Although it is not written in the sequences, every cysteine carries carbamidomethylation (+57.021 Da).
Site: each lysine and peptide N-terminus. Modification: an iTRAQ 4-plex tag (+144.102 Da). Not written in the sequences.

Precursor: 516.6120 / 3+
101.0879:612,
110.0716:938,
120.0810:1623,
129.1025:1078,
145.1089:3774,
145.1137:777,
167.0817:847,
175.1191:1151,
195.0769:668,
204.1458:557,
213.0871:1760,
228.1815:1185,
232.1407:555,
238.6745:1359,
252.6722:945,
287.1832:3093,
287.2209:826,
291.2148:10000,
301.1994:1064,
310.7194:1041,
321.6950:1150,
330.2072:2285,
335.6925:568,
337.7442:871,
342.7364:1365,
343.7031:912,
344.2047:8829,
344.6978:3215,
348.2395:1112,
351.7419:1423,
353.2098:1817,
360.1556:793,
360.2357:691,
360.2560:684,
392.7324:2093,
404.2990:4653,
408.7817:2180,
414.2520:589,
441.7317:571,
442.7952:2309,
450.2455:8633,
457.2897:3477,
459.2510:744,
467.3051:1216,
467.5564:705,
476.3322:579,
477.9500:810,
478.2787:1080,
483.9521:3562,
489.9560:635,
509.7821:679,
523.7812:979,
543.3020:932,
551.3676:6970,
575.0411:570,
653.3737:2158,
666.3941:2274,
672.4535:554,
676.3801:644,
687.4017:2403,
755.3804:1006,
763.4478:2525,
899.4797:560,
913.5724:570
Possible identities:
  SKS[Phospho]NPDFLK: fairly confident, 95%
Modifications: phosphorylation on S3
Molecular formula: C58[13C]9H111N15[15N]3O21P
Intensity explained: 57%
Bonds covered: 7 of 8
From protein: Myosin phosphatase Rho-interacting protein (Mprip, P97434)
Measured neutral mass: 1546.814 Da
Order not fixed by the main ion series: S3-N4
What each peak is: 120.0810 = F immonium, 145.1089 = intact tag, 204.1458 = a1, 213.0871 = PD internal, 232.1407 = b1, 252.6722 = b2²⁺, 287.1832 = b3-H3PO4²⁺, 291.2148 = y1, 344.2047 = b4-H3PO4²⁺, 360.1556 = PDF internal, 392.7324 = b5-H3PO4²⁺, 404.2990 = y2, 450.2455 = b6-H3PO4²⁺, 483.9521 = precursor-H3PO4³⁺, 523.7812 = b7-H3PO4²⁺, 551.3676 = y3, 666.3941 = y4, 687.4017 = b4-H3PO4, 763.4478 = y5, 899.4797 = b6-H3PO4

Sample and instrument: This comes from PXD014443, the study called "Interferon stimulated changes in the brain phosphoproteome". Biological source: Mus musculus. Sample details: material: primary astrocytes; extract: singly phosphorylated peptides; fraction: 2. Digestion: trypsin. The measurements were made on Q Exactive.